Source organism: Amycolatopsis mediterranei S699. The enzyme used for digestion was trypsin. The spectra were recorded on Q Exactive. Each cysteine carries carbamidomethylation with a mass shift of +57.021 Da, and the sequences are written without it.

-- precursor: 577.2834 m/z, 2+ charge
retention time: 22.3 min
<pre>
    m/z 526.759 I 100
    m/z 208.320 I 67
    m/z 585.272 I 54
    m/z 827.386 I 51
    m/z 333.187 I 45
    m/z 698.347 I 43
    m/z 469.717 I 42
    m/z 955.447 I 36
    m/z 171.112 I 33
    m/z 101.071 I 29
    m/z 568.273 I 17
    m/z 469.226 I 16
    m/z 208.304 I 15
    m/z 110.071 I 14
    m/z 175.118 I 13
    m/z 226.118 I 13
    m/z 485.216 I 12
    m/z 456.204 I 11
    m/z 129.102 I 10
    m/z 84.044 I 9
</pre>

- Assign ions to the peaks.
  * 175.12 = y1 +R
* 333.19 = y3 +TG
* 585.27 = y5 +HD
* 698.35 = y6 +L
* 827.39 = y7 +E
* 955.45 = y8 +Q
* 526.76 = y9²⁺ +P
* 456.20 = b4
* 469.23 = y8-H2O²⁺
* 469.72 = y8-NH3²⁺
* 171.11 = a2
* 568.27 = p-H2O²⁺
* 226.12 = int PQ
* 84.04 = Imm-E-H2O
* 101.07 = Imm-Q
* 110.07 = Imm-H

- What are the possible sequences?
  TPQELHDTGR
Assignment confidence: 0.99
Also possible: nothing close

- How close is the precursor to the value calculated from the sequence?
  By calculation the m/z is 577.2835, which means an error of -0.1 ppm.

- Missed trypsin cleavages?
  It has none.

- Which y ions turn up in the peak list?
  y1, y3, y5, y6, y7, y8 and y9.

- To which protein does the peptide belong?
  DUF885 domain-containing protein (RAM_15115, A0A9R0NVR3), residues 1901 to 1910.